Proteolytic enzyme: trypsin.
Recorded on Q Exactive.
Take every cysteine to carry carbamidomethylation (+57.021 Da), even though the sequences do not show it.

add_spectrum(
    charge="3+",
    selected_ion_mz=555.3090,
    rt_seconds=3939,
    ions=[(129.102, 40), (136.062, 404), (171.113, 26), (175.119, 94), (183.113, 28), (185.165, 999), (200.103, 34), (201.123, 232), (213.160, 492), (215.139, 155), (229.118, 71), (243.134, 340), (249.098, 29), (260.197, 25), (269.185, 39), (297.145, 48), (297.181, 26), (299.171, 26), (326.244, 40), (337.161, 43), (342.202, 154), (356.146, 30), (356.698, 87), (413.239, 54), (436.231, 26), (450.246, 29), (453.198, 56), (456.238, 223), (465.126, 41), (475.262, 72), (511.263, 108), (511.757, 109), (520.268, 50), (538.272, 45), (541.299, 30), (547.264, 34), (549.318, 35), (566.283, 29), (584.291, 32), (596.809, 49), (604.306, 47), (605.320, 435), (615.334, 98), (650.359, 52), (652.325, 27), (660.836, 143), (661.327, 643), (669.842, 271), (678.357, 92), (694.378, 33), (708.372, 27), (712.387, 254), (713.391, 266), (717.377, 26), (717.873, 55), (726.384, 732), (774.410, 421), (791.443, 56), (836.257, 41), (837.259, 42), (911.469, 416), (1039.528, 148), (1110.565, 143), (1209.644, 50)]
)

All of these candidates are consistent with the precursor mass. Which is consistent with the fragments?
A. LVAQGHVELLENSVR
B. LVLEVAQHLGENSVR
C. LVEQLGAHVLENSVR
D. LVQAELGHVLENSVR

(B)
The number of matched b and y ions is 6 for A, 16 for B, 8 for C and 7 for D.

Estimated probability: 99%
Annotated peaks:
mz,ion
175.12,y1
475.26,y4
604.31,y5
661.33,y6
774.41,y7
911.47,y8
456.24,y8^2
1039.53,y9
520.27,y9^2
1110.57,y10
1209.64,y11
605.32,y11^2
669.84,y12^2
726.38,y13^2
213.16,b2
326.24,b3
511.26,y9-18^2
511.76,y9-17^2
596.81,y11-17^2
660.84,y12-18^2
717.38,y13-18^2
717.87,y13-17^2
185.17,a2
171.11,VA internal
200.10,AQ internal
201.12,EV-28 internal
215.14,LE-28 internal
229.12,EV internal
243.13,LE internal
299.17,VAQ internal
337.16,AQH internal
342.20,VLE internal
413.24,LEVA internal
436.23,VAQH internal
450.25,AQHL internal